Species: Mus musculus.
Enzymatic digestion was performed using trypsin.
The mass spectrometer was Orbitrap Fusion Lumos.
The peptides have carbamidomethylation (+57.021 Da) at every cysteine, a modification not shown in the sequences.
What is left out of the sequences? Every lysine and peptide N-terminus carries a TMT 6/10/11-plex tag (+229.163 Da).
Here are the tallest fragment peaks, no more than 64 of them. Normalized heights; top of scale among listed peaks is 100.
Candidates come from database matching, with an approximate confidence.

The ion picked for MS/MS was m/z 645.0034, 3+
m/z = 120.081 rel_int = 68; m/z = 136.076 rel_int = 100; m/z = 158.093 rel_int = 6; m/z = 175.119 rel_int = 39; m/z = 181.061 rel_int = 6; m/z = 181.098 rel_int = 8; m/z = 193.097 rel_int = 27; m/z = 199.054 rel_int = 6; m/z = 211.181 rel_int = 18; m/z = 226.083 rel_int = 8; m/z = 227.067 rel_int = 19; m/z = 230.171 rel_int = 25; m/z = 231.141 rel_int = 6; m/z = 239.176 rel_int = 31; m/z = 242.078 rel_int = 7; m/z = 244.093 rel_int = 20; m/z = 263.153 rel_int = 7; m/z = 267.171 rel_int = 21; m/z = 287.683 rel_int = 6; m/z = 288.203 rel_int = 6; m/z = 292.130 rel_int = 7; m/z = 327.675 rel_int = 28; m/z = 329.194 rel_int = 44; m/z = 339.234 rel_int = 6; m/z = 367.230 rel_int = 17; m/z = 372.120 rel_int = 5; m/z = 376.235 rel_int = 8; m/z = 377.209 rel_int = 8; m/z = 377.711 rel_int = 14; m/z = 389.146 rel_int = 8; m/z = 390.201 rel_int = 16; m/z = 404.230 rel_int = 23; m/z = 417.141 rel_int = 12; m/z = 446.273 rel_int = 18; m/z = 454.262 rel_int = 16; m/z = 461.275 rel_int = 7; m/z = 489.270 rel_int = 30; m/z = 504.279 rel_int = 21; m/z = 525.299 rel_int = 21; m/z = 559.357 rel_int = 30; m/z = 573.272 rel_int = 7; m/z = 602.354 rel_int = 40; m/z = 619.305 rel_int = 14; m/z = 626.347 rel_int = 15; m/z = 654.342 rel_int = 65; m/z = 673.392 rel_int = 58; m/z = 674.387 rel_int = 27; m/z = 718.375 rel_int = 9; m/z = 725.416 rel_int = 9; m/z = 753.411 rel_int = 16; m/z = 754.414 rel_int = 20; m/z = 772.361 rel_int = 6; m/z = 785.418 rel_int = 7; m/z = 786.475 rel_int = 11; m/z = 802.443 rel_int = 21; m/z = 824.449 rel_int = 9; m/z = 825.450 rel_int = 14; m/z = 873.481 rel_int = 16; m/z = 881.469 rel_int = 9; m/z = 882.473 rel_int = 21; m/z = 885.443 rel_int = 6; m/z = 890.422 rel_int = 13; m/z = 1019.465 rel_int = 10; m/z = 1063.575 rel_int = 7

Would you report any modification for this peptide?
Modifications to report: none.

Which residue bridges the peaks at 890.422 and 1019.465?
The two peaks differ by 129.043; this matches glutamate (E), residue mass 129.043.

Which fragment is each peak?
175.119 -> y1+, 504.279 -> y4+, 619.305 -> y5+, 718.375 -> y6+, 890.422 -> y8+, 1019.465 -> y9+, 390.201 -> b1+, 489.270 -> b2+, 602.354 -> b3+, 673.392 -> b4+, 786.475 -> b5+, 158.093 -> y1-NH3+, 461.275 -> a2+, 230.171 -> intact tag

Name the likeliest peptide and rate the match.
  CVIALQEGDVDTLDR - very high, 99%